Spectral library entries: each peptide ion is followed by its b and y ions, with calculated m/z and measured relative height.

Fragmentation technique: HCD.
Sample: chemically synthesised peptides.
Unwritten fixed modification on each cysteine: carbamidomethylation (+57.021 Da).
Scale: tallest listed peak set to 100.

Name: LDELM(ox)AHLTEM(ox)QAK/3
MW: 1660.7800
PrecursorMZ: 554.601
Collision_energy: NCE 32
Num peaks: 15
147.113 46 y1
218.150 15 y2
229.118 60 b2
358.161 21 b3
487.242 12 y8²⁺
493.244 7 y4
522.761 15 y9²⁺
596.278 28 y10²⁺
652.820 27 y11²⁺
717.342 39 y12²⁺
723.334 23 y6
774.855 100 y13²⁺
836.418 23 y7
973.477 11 y8
1044.514 11 y9

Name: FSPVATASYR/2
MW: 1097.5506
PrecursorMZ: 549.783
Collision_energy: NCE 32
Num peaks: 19
175.119 4 y1
235.108 9 b2
299.153 1 y5²⁺
332.160 1 b3
334.672 1 y6²⁺
338.182 1 y2
384.206 1 y7²⁺
425.214 6 y3
431.229 1 b4
432.732 58 y8²⁺
476.248 3 y9²⁺
496.251 11 y4
502.266 1 b5
597.299 30 y5
603.314 1 b6
668.336 100 y6
767.405 25 y7
864.457 33 y8
951.489 3 y9

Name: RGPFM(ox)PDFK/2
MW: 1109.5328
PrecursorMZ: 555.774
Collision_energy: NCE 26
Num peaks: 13
147.113 16 y1
294.181 100 y2
303.147 3 b5²⁺
409.187 4 b7²⁺
458.251 3 b4
482.721 1 b8²⁺
506.261 11 y4
605.286 21 b5
653.296 1 y5
800.365 2 y6
817.366 89 b7
954.439 1 y8
964.435 16 b8

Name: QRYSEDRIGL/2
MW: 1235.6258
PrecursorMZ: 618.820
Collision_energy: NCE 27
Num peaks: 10
132.102 12 y1
189.123 22 y2
458.309 100 y4
468.220 30 b7²⁺
553.273 29 b9²⁺
573.336 83 y5
664.305 67 b5
779.332 77 b6
789.410 32 y7
952.473 75 y8

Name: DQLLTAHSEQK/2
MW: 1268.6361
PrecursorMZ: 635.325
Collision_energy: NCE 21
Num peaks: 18
147.113 16 y1
244.093 88 b2
275.171 31 y2
357.177 99 b3
457.241 14 y8²⁺
470.261 20 b4
491.246 28 y4
513.783 42 y9²⁺
571.309 11 b5
577.812 54 y10²⁺
628.305 25 y5
699.342 29 y6
779.405 16 b7
800.390 100 y7
913.474 76 y8
995.479 32 b9
1026.558 46 y9
1123.538 24 b10

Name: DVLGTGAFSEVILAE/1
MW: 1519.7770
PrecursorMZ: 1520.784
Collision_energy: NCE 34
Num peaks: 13
215.103 16 b2
219.098 4 y2
328.187 21 b3
385.208 17 b4
486.256 28 b5
543.277 32 b6
614.314 100 b7
760.409 9 y7
761.383 80 b8
848.415 27 b9
977.457 63 b10
1076.526 62 b11
1189.610 16 b12

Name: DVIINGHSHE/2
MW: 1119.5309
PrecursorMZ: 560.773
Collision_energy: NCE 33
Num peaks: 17
148.060 9 y1
215.103 100 b2
283.620 1 y5²⁺
285.119 22 y2
328.187 54 b3
340.641 8 y6²⁺
372.151 27 y3
397.183 20 y7²⁺
441.271 3 b4
453.725 30 y8²⁺
503.259 2 y9²⁺
509.210 13 y4
566.232 30 y5
680.275 88 y6
793.359 84 y7
836.426 1 b8
906.443 39 y8

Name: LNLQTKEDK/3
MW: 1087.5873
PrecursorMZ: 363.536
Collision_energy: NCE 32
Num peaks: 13
147.113 54 y1
228.134 62 b2
262.140 70 y2
310.666 7 y5²⁺
341.218 14 b3
374.695 3 y6²⁺
391.182 46 y3
431.237 17 y7²⁺
488.259 9 y8²⁺
519.277 33 y4
620.325 100 y5
748.384 45 y6
861.468 7 y7

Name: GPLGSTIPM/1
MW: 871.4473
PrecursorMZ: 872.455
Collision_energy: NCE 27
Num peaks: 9
155.081 2 b2
247.111 37 y2
268.166 18 b3
325.187 13 b4
360.195 9 y3
412.219 19 b5
513.267 32 b6
626.351 100 b7
723.404 3 b8

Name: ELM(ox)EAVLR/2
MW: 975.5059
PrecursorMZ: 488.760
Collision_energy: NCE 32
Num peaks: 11
175.119 31 y1
243.134 7 b2
288.203 41 y2
367.697 17 y6²⁺
387.271 45 y3
390.169 4 b3
424.239 6 y7²⁺
458.309 70 y4
587.351 100 y5
734.387 36 y6
847.471 1 y7

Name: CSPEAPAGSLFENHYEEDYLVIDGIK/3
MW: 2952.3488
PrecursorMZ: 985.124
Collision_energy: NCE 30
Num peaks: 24
147.113 36 y1
248.070 80 b2
260.197 6 y2
317.218 100 y3
345.123 9 b3
432.245 66 y4
474.165 32 b4
545.202 25 b5
545.329 78 y5
644.398 25 y6
757.482 8 y7
797.393 10 y13²⁺
920.545 19 y8
1035.572 18 y9
1121.039 25 y19²⁺
1156.558 7 y20²⁺
1164.615 20 y10
1205.084 87 y21²⁺
1240.603 12 y22²⁺
1293.657 19 y11
1305.124 10 y23²⁺
1353.650 20 y24²⁺
1456.721 32 y12
1593.780 7 y13

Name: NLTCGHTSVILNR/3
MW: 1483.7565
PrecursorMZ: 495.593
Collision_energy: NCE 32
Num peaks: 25
175.119 10 y1
201.627 1 y3²⁺
228.134 17 b2
258.169 3 y4²⁺
289.162 10 y2
307.703 1 y5²⁺
329.182 2 b3
402.246 32 y3
470.272 18 y8²⁺
498.783 14 y9²⁺
515.330 36 y4
578.798 35 y10²⁺
598.808 1 b11²⁺
614.398 16 y5
629.322 100 y11²⁺
683.293 1 b6
685.864 8 y12²⁺
701.430 36 y6
802.478 39 y7
871.373 1 b8
939.537 6 y8
970.441 1 b9
996.559 16 y9
1083.525 1 b10
1156.589 1 y10

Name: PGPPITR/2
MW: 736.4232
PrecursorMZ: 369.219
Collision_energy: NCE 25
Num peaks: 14
155.081 16 b2
175.119 2 y1
243.655 4 y4²⁺
252.134 2 b3
276.167 1 y2
292.182 100 y5²⁺
320.692 2 y6²⁺
349.187 1 b4
389.251 2 y3
462.271 1 b5
486.303 31 y4
563.319 1 b6
583.356 23 y5
640.378 50 y6

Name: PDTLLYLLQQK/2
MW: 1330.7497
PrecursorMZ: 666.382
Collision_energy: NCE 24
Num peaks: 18
147.113 10 y1
213.087 37 b2
275.171 11 y2
314.135 45 b3
403.230 27 y3
427.219 40 b4
516.314 36 y4
540.303 45 b5
629.398 46 y5
703.366 26 b6
792.461 100 y6
816.450 18 b7
905.545 64 y7
929.534 12 b8
1018.630 22 y8
1057.593 5 b9
1119.677 29 y9
1234.704 12 y10